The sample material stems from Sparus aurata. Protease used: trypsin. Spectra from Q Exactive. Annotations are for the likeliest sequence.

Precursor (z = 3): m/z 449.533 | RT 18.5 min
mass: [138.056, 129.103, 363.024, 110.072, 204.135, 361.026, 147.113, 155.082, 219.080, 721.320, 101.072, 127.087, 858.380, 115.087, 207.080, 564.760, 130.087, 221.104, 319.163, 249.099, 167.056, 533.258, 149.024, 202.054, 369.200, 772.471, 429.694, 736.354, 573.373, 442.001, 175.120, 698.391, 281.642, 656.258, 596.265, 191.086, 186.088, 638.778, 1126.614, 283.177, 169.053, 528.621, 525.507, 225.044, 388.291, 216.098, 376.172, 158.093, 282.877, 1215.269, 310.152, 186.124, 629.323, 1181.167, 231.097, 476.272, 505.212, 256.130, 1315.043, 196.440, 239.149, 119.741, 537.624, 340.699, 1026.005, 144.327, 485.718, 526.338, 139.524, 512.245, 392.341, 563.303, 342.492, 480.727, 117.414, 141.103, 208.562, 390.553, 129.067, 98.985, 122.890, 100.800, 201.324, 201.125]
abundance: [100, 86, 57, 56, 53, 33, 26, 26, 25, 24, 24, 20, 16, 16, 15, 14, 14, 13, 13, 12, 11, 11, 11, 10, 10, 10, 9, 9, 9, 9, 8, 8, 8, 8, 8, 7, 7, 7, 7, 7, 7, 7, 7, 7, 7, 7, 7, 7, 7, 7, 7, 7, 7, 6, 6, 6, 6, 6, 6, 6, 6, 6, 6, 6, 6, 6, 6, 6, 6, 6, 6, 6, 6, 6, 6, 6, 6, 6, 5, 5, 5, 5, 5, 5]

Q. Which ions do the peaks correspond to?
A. 147.113 is y1 | 204.135 is y2 | 319.163 is y3 | 533.258 is y5 | 721.320 is y7 | 858.380 is y8 | 429.694 is y8(2+) | 564.760 is y11(2+) | 219.080 is b2 | 129.103 is y1-H2O | 130.087 is y1-NH3 | 186.124 is y2-H2O | 155.082 is b2-CH4SO | 191.086 is a2 | 101.072 is Q immonium | 110.072 is H immonium

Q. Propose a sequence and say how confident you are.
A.
1) AM(+15.99)AAQHGMVDDGK: firm, 99%

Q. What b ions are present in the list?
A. b2.

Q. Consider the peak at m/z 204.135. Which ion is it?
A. The peak at m/z 204.135 is y2: the last 2 residues (GK), charge 1+.

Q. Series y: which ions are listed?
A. y1, y2, y3, y5, y7, y8 and y11.

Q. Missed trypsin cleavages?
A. None.